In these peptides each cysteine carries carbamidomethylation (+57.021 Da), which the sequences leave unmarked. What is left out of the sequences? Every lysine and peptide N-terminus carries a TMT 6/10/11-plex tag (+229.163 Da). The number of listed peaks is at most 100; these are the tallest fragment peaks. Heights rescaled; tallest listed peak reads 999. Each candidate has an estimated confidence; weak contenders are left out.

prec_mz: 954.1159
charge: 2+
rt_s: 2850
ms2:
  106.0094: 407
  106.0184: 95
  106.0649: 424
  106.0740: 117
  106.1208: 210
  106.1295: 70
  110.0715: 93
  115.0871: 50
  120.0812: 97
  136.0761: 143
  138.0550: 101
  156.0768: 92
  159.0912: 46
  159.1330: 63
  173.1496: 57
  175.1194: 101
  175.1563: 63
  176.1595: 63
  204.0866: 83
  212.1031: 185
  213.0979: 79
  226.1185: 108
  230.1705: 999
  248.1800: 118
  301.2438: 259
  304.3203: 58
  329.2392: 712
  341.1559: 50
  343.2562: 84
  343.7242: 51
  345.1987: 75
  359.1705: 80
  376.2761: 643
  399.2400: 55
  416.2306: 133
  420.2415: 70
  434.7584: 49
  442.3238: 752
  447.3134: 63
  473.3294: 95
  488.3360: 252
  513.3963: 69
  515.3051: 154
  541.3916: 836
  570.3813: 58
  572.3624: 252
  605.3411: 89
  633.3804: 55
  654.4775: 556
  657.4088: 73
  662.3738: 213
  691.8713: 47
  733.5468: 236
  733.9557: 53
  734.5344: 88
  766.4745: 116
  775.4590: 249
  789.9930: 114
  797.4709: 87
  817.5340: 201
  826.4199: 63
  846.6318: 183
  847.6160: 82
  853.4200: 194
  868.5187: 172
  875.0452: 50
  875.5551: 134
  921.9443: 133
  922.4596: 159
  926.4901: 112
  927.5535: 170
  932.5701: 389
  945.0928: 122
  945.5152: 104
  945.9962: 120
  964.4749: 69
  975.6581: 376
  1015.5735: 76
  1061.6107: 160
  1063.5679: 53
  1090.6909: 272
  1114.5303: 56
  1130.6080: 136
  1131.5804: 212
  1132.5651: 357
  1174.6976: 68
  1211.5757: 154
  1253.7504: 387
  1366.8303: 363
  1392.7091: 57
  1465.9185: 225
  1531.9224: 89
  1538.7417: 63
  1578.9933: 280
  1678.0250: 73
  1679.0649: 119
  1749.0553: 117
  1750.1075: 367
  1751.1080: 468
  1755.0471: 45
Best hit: VLVLYDEIKK
Chance of being right: 0.99
Alternatives: none in contention
Mods: only the fixed ones
Molecular formula: C82[13C]12H158N15[15N]3O22
Monoisotopic mass: 1906.2112 Da
Mass error: +3.2 ppm
Explained intensity: 48%
Cleavages seen: 9 of 9
Neutral mass: 1906.217 Da
Termini: one end was not made by the enzyme
Matched peaks:
* 136.0761 = imm Y
* 230.1705 = whole tag
* 301.2438 = a(1)
* 329.2392 = b(1)
* 376.2761 = y(1)
* 442.3238 = b(2)
* 513.3963 = a(3)
* 541.3916 = b(3)
* 654.4775 = b(4)
* 733.5468 = y(2)
* 766.4745 = b(9)²⁺
* 789.9930 = y(9)²⁺
* 817.5340 = b(5)
* 846.6318 = y(3)
* 932.5701 = b(6)
* 945.0928 = precursor-H2O²⁺
* 975.6581 = y(4)
* 1061.6107 = b(7)
* 1090.6909 = y(5)
* 1174.6976 = b(8)
* 1253.7504 = y(6)
* 1366.8303 = y(7)
* 1465.9185 = y(8)
* 1578.9933 = y(9)

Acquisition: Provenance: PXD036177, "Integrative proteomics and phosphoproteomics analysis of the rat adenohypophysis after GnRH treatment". The sample comes from Rattus norvegicus. The peptides result from digestion with trypsin. Acquisition details: instrument Q Exactive HF, fragmentation HCD.